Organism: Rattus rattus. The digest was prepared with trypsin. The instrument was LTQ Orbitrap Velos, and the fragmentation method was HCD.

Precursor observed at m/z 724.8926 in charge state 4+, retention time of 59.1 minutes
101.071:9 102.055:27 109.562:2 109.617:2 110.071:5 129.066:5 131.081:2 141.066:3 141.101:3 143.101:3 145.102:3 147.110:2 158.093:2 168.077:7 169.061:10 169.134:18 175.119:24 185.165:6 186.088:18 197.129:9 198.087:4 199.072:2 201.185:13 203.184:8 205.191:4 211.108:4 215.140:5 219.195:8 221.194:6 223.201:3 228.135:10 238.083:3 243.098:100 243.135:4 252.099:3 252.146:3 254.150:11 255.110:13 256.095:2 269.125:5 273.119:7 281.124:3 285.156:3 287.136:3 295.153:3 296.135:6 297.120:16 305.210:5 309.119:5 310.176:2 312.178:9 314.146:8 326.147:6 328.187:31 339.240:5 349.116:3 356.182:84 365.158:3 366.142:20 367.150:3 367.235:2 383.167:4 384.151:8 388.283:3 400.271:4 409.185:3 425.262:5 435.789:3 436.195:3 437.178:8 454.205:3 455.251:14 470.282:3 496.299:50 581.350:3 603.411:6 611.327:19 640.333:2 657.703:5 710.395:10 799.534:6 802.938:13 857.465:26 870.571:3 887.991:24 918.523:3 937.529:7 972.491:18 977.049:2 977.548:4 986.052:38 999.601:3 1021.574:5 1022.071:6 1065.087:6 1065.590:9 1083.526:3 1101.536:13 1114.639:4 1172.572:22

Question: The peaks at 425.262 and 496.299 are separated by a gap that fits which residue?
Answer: The observed gap, 71.037, agrees with the residue mass of alanine (A), 71.037.

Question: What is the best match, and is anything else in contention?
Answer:
  [Acetyl]-AELVQGQSAPVGLK[iTRAQ8plex]AEDFVDALHR (secure)

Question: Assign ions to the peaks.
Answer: 101.071 (imm. Q) | 102.055 (imm. E) | 110.071 (imm. H) | 158.093 (y1-17) | 169.134 (internal-PV-28) | 175.119 (y1) | 186.088 (internal-QG) | 197.129 (internal-PV) | 215.140 (internal-EL-28) | 228.135 (internal-VQ) | 243.098 (b2) | 243.135 (internal-EL) | 254.150 (internal-PVG) | 255.110 (internal-GQS-18) | 269.125 (internal-QSA-18) | 273.119 (internal-GQS) | 285.156 (internal-VQG) | 287.136 (internal-QSA) | 295.153 (y2-17) | 305.210 (cleaved tag) | 312.178 (y2) | 314.146 (internal-QGQ) | 328.187 (a3) | 356.182 (b3) | 367.235 (internal-PVGL) | 425.262 (y3) | 455.251 (b4) | 496.299 (y4) | 603.411 (internal-GLK[iTRAQ8plex]) | 611.327 (y5) | 640.333 (b6) | 657.703 (y15^3) | 710.395 (y6) | 799.534 (internal-PVGLK[iTRAQ8plex]) | 802.938 (y11^2) | 857.465 (y7) | 870.571 (internal-PVGLK[iTRAQ8plex]A) | 887.991 (y13^2) | 937.529 (y14^2) | 972.491 (y8) | 977.049 (y15-18^2) | 977.548 (y15-17^2) | 986.052 (y15^2) | 1021.574 (y16^2) | 1022.071 (y16^2 M+1) | 1065.087 (y17^2) | 1065.590 (y17^2 M+1) | 1083.526 (y9-18) | 1101.536 (y9) | 1172.572 (y10)

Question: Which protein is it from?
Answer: Far upstream element binding protein 3 (Fubp3, G3V829, Rattus norvegicus), residues 2 to 25.

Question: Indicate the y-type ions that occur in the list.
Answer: y1, y2, y3, y4, y5, y6, y7, y8, y9, y10, y11, y13, y14, y15, y16 and y17.

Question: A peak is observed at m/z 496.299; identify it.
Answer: At m/z 496.299 the ion is y4, which denotes the last 4 residues (ALHR), charge 1+.